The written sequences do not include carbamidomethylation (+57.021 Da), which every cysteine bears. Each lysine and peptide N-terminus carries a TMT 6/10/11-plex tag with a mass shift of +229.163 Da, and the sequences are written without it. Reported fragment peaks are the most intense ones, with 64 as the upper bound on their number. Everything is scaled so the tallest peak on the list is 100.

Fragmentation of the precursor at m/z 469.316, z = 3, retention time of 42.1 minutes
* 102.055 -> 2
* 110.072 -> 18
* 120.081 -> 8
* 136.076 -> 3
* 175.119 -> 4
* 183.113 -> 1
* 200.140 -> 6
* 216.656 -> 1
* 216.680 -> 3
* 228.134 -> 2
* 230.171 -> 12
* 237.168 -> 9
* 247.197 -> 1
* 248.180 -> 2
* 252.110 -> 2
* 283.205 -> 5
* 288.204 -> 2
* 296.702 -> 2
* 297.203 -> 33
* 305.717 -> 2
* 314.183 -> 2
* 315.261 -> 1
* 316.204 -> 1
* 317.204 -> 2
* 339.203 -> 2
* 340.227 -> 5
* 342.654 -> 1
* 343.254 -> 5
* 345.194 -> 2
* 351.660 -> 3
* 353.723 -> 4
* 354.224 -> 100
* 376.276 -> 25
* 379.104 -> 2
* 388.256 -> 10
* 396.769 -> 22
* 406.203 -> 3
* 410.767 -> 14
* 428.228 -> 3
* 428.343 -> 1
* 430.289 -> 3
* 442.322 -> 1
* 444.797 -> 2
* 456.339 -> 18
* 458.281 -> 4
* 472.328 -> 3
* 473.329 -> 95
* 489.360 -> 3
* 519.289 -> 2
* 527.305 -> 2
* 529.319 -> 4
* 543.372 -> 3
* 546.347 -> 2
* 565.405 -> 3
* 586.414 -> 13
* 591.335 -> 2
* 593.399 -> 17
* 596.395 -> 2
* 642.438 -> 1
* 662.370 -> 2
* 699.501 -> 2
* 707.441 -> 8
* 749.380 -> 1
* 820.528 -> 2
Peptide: LLHNILPK
Assignment confidence: 0.99
Modifications: only the fixed ones | Monoisotopic mass: 1404.9223 Da | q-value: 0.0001 | Observed mass: 1404.926 Da | Order not shown by the fragments: none
Fragment assignments: y1 +K at 376.276 | y2 +P at 473.329 | y2 2+ at 237.168 | y3 +L at 586.414 | y4 +I at 699.501 | b1 +L at 343.254 | b2 +L at 456.339 | b3 +H at 593.399 | b3 2+ at 297.203 | b4 +N at 707.441 | b4 2+ at 354.224 | b5 +I at 820.528 | b5 2+ at 410.767 | a1 at 315.261 | a2 at 428.343 | a3 at 565.405 | int(NI-CO) at 200.140 | int(NI) at 228.134 | int(HN) at 252.110 | immonium H at 110.072 | tag ion at 230.171

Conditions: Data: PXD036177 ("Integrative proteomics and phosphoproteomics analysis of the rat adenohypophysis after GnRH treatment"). Derived from Rattus norvegicus. The sample: material: adenohypophysis; multiplexed conditions: negative control and GnRH (gonadorelin) treated. Cleavage enzyme: trypsin. Data were collected with HCD fragmentation on Q Exactive HF.